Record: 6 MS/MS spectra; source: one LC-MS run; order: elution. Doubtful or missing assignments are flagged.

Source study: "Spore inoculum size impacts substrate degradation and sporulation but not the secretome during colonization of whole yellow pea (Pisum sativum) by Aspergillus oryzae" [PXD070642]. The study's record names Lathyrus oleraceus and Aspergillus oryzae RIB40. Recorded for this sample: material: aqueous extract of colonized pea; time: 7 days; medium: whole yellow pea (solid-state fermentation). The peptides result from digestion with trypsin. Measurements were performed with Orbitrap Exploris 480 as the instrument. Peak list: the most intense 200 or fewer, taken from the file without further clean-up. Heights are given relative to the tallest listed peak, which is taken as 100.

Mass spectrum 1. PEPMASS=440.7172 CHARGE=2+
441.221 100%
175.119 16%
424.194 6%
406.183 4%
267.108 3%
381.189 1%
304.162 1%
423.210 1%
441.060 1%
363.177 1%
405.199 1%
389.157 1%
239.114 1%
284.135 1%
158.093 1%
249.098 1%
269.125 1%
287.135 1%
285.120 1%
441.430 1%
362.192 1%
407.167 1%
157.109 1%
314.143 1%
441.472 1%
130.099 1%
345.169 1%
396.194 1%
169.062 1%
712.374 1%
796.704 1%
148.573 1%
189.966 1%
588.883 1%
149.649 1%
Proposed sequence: none found

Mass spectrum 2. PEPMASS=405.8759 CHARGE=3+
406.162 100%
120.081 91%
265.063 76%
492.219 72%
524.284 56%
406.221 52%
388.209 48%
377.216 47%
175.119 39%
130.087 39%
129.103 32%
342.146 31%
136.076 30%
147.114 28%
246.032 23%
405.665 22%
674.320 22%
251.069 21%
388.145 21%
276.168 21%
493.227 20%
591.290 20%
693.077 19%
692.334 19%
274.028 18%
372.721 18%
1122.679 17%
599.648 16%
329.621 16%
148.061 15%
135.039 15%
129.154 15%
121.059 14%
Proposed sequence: YRGDVTFTTR, secure
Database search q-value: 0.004
Fragment matches: 175.119 -> y_1, 276.168 -> y_2, 377.216 -> y_3, 524.284 -> y_4, 492.219 -> b_4, 591.290 -> b_5, 692.334 -> b_6, 674.320 -> b_6-H2O, 120.081 -> immonium F, 136.076 -> immonium Y

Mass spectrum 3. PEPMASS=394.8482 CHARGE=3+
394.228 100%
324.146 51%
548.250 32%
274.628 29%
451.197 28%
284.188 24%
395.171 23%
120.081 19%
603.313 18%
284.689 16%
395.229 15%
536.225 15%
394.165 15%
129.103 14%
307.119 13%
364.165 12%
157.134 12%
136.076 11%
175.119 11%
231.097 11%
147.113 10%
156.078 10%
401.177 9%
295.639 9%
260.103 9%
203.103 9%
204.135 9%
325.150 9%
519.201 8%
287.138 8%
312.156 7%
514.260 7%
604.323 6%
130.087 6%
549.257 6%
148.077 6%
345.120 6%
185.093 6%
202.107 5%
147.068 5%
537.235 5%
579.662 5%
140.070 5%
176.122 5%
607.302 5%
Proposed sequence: WHPDVPSC[Carbamidomethyl]GK, secure
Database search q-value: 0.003
Fragment matches: 147.113 -> y_1, 204.135 -> y_2, 364.165 -> y_3, 451.197 -> y_4, 548.250 -> y_5, 274.628 -> y_5 2+, 287.138 -> y_8 3+, 324.146 -> b_2, 536.225 -> b_4, 129.103 -> y_1-H2O, 130.087 -> y_1-NH3, 185.093 -> internal PS, 312.156 -> internal PDV, 345.120 -> internal PSC[Carbamidomethyl], 325.150 -> b_2 iso1, 549.257 -> y_5 iso1

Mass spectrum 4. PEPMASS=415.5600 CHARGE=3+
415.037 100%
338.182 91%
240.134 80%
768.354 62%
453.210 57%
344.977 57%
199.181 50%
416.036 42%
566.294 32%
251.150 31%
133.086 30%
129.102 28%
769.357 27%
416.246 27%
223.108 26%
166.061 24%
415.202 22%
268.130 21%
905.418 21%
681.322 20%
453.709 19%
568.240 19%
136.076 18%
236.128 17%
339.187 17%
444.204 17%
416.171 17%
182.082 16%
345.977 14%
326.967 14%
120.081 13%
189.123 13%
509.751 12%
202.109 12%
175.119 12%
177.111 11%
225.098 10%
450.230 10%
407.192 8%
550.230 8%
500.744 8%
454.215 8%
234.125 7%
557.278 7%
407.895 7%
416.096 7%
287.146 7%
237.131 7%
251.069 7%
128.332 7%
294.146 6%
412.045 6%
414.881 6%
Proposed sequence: IHSDLLTNFGK, uncertain
Fragment matches: 251.150 -> b_2, 338.182 -> b_3, 453.210 -> b_4, 566.294 -> b_5, 129.102 -> y_1-H2O, 557.278 -> y_10-H2O 2+, 120.081 -> immonium F, 339.187 -> b_3 iso1, 454.215 -> b_4 iso1

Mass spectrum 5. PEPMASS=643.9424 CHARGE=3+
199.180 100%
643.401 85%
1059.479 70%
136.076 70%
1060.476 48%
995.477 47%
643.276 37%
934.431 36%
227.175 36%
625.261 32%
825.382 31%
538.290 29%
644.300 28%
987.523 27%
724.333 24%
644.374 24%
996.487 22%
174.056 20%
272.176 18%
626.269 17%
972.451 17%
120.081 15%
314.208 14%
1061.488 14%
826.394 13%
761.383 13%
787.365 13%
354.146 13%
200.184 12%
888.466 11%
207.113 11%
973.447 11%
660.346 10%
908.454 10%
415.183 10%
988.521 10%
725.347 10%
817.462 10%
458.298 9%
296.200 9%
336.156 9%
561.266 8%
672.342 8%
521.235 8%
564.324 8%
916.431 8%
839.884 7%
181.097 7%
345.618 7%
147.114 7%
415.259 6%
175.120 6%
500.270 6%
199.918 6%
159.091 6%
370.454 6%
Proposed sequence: unidentified
Part of the spectrum fits: LISFTVTDSM[Oxidation]R (2+), giving 175.120 -> y_1, 227.175 -> b_2, 314.208 -> b_3, 625.261 -> y_5, 724.333 -> y_6, 825.382 -> y_7, 972.451 -> y_8, 1059.479 -> y_9

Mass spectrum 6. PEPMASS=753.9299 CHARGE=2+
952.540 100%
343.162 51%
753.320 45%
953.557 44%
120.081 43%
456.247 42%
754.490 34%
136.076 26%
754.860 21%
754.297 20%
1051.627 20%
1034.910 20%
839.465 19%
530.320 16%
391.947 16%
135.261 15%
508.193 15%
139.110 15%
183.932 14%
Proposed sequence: VTSAPVLALPYFTK, uncertain
Fragment matches: 839.465 -> y_7, 952.540 -> y_8, 1051.627 -> y_9, 456.247 -> b_5, 120.081 -> immonium F, 136.076 -> immonium Y